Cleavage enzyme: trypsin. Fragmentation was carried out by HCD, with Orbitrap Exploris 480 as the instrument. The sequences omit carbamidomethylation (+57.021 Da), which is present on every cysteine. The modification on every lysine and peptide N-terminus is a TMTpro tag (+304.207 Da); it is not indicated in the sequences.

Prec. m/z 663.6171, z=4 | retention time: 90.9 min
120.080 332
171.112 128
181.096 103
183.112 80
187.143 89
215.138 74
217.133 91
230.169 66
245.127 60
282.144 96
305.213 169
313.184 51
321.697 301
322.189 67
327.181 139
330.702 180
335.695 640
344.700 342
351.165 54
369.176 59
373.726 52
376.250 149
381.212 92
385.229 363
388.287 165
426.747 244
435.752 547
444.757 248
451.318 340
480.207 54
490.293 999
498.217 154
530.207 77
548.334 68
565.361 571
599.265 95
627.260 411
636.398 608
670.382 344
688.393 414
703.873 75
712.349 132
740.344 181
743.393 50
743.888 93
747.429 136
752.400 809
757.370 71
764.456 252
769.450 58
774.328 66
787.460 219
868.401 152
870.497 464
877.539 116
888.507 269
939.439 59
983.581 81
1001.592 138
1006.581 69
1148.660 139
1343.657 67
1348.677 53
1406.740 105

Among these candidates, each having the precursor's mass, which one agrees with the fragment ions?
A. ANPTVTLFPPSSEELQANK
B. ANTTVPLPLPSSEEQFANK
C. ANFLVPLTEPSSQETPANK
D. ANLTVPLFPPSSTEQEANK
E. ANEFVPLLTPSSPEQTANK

The peptide is ANPTVTLFPPSSEELQANK (A). Series b and y, matched ions: 16 for A, 8 for B, 5 for C, 5 for D and 5 for E.

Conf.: 99%
Peak assignments:
120.08 → immonium F
187.14 → int TL-28
215.14 → int TL
217.13 → int FP-28
245.13 → int FP
282.14 → int PPS
305.21 → cleaved tag
313.18 → int LQA
369.18 → int PPSS
376.25 → b1
451.32 → y1
490.29 → b2
498.22 → int PPSSE
530.21 → int PSSEE
548.33 → y2-17
565.36 → y2
627.26 → int PPSSEE
636.40 → y3
670.38 → b4-18
688.39 → b4
703.87 → y10(2+)
743.39 → y11-18(2+)
743.89 → y11-17(2+)
747.43 → y4-17
752.40 → y11(2+)
764.46 → y4
769.45 → b5-18
787.46 → b5
870.50 → b6-18
877.54 → y5
888.51 → b6
983.58 → b7-18
1001.59 → b7
1006.58 → y6
1148.66 → b8
1406.74 → y10